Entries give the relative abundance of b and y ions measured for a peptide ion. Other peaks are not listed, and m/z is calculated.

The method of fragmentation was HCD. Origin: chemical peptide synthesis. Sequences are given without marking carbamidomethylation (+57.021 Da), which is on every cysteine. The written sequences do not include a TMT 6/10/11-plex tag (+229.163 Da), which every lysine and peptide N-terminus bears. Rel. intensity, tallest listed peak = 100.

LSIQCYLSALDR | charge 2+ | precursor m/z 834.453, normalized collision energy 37
<pre>
[175.119,100] = y_1
[290.146,7] = y_2
[343.254,49] = b_1
[403.230,5] = y_3
[430.286,49] = b_2
[474.267,8] = y_4
[543.370,24] = b_3
[561.299,13] = y_5
[671.429,34] = b_4
[674.383,10] = y_6
[831.460,34] = b_5
[837.446,10] = y_7
[994.523,28] = b_6
[997.477,17] = y_8
[1107.607,15] = b_7
[1125.536,24] = y_9
[1194.639,10] = b_8
[1238.620,14] = y_10
[1265.676,6] = b_9
[1325.652,50] = y_11
[1378.760,3] = b_10
[1493.787,19] = b_11
</pre>

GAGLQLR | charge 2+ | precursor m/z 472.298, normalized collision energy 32
<pre>
[175.119,100] = y_1
[287.192,7] = b_1
[288.203,12] = y_2
[358.229,9] = b_2
[415.250,33] = b_3
[416.262,4] = y_3
[528.334,67] = b_4
[529.346,10] = y_4
[586.367,12] = y_5
[656.393,98] = b_5
[657.404,31] = y_6
[769.477,29] = b_6
</pre>

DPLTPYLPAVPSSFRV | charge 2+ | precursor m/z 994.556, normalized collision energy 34
<pre>
[345.197,100] = b_1
[421.256,1] = y_3
[442.250,7] = b_2
[508.288,1] = y_4
[555.334,24] = b_3
[656.382,35] = b_4
[692.373,16] = y_6
[791.441,2] = y_7
[862.478,2] = y_8
[916.498,10] = b_6
[936.017,4] = b_15^2
[959.531,31] = y_9
[1029.582,13] = b_7
[1072.615,5] = y_10
[1197.672,3] = b_9
[1235.678,2] = y_11
[1296.740,4] = b_10
[1332.731,42] = y_12
[1433.779,7] = y_13
[1546.863,1] = y_14
[1643.916,26] = y_15
</pre>

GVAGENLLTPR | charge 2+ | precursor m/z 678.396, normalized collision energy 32
<pre>
[175.119,32] = y_1
[272.172,59] = y_2
[287.192,36] = b_1
[373.219,23] = y_3
[386.260,64] = b_2
[457.297,44] = b_3
[486.303,12] = y_4
[514.319,12] = b_4
[599.388,13] = y_5
[643.361,59] = b_5
[713.430,63] = y_6
[757.404,98] = b_6
[842.473,19] = y_7
[870.488,100] = b_7
[899.495,48] = y_8
[970.532,87] = y_9
[983.572,71] = b_8
[1069.600,25] = y_10
[1084.620,73] = b_9
</pre>